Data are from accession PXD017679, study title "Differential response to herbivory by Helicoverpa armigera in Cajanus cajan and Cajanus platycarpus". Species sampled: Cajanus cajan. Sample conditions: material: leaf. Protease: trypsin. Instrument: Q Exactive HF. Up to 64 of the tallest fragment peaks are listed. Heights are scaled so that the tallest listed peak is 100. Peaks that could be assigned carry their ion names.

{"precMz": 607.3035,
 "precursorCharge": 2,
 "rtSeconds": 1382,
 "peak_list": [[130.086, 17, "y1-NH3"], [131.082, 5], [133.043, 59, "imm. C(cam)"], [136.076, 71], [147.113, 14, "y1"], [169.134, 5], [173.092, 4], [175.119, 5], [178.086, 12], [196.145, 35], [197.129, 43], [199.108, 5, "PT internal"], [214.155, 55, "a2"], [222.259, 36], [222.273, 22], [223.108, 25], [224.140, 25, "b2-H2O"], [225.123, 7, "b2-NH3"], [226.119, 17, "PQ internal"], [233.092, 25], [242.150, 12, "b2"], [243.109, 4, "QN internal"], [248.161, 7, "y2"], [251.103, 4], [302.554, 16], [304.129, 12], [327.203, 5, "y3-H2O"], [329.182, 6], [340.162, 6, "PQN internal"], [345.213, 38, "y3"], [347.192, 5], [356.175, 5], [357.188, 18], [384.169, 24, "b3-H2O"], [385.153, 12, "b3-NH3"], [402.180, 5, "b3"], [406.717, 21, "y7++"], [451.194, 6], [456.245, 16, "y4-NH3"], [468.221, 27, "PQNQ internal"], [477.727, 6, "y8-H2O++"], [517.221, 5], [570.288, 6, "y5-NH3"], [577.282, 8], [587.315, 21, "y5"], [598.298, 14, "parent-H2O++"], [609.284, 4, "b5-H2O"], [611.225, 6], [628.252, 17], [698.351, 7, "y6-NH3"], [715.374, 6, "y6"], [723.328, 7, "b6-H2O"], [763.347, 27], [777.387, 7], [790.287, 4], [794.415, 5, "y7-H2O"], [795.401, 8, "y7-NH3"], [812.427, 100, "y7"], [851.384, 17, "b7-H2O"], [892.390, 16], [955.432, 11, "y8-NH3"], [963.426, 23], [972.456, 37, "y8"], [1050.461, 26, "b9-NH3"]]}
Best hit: QIC[Carbamidomethyl]PQNQPTK
Est. probability: 99%
Mods: carbamidomethylation on C3
Calculated mass: 1212.5921 Da
Error: +0.3 ppm
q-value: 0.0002
Protein: peroxidase (KK1_022958, A0A151T0N8)
Neutral mass: 1212.592 Da